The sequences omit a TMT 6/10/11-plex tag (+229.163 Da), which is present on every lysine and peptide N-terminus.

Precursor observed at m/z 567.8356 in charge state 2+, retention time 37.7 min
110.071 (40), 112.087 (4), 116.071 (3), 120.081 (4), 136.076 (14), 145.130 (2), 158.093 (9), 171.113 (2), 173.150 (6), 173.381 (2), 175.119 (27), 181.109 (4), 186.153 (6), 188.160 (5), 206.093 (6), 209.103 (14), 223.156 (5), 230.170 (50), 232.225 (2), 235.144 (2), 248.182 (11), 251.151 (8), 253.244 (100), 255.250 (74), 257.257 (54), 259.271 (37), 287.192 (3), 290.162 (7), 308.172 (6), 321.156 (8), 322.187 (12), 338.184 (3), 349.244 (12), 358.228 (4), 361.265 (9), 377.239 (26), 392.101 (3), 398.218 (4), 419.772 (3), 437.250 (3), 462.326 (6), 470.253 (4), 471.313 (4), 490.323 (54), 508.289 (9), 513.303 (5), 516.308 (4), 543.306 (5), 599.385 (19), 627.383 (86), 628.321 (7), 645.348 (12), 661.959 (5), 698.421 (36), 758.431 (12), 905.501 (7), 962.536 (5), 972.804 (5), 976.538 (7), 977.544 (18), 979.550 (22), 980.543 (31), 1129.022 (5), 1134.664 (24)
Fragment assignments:
| m/z | ion |
|---|---|
| 175.119 | y1 |
| 338.184 | y2 |
| 437.250 | y3 |
| 508.289 | y4 |
| 645.348 | y5 |
| 758.431 | y6 |
| 377.239 | b1 |
| 490.323 | b2 |
| 627.383 | b3 |
| 698.421 | b4 |
| 158.093 | y1-NH3 |
| 321.156 | y2-NH3 |
| 628.321 | y5-NH3 |
| 349.244 | a1 |
| 462.326 | a2 |
| 599.385 | a3 |
| 1134.664 | precursor |
| 308.172 | int. HAV |
| 322.187 | int. LHA |
| 110.071 | immonium H |
| 112.087 | immonium R-NH3 |
| 120.081 | immonium F |
| 136.076 | immonium Y |
| 230.170 | intact tag |
Putative IDs:
  FLHAVYR, probability 99%
Modifications: only the fixed ones; Chemical formula: C52[13C]4H84N13[15N]O11; Monoisotopic mass: 1133.6549 Da; Backbone bonds with an ion: 6 of 6; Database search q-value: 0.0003; Neutral mass: 1133.657 Da

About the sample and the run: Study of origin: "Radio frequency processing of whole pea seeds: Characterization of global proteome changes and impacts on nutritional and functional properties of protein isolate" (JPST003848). The analysed material came from Lathyrus oleraceus subsp. oleraceus. Sample conditions: material: seed protein isolate. The peptides result from digestion with trypsin. MS used: Q Exactive.